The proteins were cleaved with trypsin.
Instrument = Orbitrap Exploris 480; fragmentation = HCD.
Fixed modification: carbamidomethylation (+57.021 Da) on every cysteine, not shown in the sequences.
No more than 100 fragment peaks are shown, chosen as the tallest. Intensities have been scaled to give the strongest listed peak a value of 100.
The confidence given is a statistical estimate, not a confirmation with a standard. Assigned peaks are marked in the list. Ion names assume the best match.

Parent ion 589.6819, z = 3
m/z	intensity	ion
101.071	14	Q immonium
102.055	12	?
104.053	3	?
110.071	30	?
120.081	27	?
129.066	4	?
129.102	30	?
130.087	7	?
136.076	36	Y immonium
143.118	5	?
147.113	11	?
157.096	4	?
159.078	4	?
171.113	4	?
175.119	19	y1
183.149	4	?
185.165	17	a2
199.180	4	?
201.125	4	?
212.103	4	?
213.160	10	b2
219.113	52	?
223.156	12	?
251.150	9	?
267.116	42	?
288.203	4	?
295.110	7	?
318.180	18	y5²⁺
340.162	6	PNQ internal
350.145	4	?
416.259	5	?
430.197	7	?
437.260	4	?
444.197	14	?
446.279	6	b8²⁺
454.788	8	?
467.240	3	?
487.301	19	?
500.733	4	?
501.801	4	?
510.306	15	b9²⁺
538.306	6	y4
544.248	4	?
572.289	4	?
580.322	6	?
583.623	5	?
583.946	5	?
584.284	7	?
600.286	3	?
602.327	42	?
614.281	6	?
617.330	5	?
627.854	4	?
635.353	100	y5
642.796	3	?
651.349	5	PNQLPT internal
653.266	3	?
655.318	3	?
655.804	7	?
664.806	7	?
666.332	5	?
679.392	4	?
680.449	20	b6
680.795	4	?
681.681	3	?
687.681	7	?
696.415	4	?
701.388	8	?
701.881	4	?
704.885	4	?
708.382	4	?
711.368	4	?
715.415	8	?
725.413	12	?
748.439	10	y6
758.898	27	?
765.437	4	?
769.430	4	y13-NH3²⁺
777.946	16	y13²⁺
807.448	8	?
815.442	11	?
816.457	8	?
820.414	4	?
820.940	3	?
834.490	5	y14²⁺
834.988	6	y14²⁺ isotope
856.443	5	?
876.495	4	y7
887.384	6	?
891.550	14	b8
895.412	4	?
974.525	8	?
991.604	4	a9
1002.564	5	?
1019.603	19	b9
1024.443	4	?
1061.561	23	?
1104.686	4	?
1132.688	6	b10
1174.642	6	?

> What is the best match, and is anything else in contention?
#1 VLTRPLPNQLPTVYR | confident, 99%

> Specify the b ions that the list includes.
b2, b6, b8, b9 and b10.

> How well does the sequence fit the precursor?
The calculated m/z equals 589.6807; accordingly, the error equals +2.0 ppm.

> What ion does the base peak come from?
At m/z 635.353: y5, corresponding to the last 5 residues (PTVYR), charge 1+.